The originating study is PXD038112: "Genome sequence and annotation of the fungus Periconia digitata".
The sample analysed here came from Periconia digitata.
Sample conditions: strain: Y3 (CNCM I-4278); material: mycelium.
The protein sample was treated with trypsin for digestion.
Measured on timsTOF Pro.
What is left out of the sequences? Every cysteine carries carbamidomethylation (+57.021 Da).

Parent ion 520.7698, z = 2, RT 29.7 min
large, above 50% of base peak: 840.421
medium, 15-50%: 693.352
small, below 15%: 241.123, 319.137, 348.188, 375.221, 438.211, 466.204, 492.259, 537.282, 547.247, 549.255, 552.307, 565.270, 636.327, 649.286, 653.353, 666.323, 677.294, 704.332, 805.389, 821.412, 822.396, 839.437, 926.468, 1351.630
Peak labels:
375.221 → y3
636.327 → y5
693.352 → y6
840.421 → y7
348.188 → b3
666.323 → b6
822.396 → y7-H2O
649.286 → b6-NH3
319.137 → internal FGN
466.204 → internal FGNF
Peptide: SIFGNFVEK
Certainty: very high, 99%
Mods: none; Molecular formula: C49H73N11O14; Calculated monoisotopic mass: 1039.5338 Da; Mass error: -8.4 ppm; Bond coverage: 4 of 8; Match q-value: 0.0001; Protein match: PH domain-containing protein (PDIGIT_LOCUS1095, A0A9W4U303); Organism: Periconia digitata; Observed mass: 1039.525 Da; Peptide ends: one end was not made by the enzyme; Residues the ladder does not order: S1-I2, N5-F6, V7-K9